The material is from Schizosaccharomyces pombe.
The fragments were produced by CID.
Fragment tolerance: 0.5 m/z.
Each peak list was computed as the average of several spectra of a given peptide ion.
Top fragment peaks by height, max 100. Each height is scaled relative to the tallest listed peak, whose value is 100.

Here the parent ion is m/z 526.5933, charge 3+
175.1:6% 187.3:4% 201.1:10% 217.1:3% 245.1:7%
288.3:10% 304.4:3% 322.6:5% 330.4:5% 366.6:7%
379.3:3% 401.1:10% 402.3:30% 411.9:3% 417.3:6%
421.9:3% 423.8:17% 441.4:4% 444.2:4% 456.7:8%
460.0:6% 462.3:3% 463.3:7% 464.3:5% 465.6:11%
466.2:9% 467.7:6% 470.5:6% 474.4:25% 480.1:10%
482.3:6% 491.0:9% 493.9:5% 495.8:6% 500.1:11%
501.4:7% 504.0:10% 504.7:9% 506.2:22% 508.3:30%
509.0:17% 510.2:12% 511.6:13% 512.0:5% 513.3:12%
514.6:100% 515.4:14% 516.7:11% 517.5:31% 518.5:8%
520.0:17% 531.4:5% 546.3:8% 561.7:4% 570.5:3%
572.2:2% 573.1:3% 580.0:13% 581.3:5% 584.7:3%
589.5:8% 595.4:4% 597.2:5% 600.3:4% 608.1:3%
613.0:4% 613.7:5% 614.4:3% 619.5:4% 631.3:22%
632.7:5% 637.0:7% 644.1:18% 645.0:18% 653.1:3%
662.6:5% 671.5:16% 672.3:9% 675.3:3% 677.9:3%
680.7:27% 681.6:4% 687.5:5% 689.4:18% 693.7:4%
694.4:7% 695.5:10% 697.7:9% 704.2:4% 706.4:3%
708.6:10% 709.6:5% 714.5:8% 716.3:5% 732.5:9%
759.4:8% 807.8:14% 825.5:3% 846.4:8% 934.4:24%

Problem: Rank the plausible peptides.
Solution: AEESTLTSDLENLR (prob. 0.99)

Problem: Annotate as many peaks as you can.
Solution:
m/z 175.1: y1
m/z 288.3: y2
m/z 402.3: y3
m/z 759.4: y6
m/z 846.4: y7
m/z 423.8: y7++
m/z 474.4: y8++
m/z 689.4: y12++
m/z 201.1: b2
m/z 417.3: b4
m/z 631.3: b6
m/z 732.5: b7
m/z 934.4: b9
m/z 513.3: y4-H2O
m/z 580.0: b11-H2O++